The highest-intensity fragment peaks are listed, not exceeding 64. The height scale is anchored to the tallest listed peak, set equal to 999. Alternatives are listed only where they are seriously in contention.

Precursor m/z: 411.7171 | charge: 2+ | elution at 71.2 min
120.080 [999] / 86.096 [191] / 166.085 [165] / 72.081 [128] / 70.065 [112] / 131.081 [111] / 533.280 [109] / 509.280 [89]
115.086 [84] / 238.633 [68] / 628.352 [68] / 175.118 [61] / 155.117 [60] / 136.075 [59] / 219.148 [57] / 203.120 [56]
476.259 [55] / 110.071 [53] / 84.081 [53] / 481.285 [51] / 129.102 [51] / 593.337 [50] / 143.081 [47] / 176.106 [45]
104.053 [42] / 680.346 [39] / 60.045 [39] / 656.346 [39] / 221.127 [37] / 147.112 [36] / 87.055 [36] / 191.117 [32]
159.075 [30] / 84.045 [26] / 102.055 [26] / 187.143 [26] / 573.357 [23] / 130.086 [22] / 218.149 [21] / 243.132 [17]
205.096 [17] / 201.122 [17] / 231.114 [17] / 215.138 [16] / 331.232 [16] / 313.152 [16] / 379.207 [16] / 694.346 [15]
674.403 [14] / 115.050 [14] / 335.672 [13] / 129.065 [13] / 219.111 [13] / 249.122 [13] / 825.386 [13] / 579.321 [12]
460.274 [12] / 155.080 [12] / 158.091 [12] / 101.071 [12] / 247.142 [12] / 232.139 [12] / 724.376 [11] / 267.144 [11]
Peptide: AAFGPFGR
Match confidence: 99%
Runners-up: none
Chemical formula: C39H55N11O9 | Matched intensity: 47% | Cleavages seen: 6 of 7 | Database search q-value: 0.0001 | Species: Sparus aurata | Neutral mass: 821.420 Da
Labelled peaks: immonium P = 70.07, a2 = 115.09, immonium F = 120.08, b2 = 143.08, internal GP = 155.08, y1-NH3 = 158.09, y1 = 175.12, internal AF-CO = 191.12, internal FG = 205.10, internal AF = 219.11, y2 = 232.14, y4++ = 238.63, y5++ = 267.14, y3 = 379.21, y4 = 476.26, y5 = 533.28, y6 = 680.35

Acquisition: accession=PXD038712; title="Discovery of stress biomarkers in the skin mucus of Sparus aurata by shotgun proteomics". Sample from Sparus aurata. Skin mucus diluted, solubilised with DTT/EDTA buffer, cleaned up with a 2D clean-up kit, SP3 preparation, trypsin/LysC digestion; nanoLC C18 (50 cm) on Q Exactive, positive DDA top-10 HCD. Sample conditions: material: skin mucus; treatment: repeated net-handling. Peptides were produced with trypsin as the protease. Spectrometer: Q Exactive.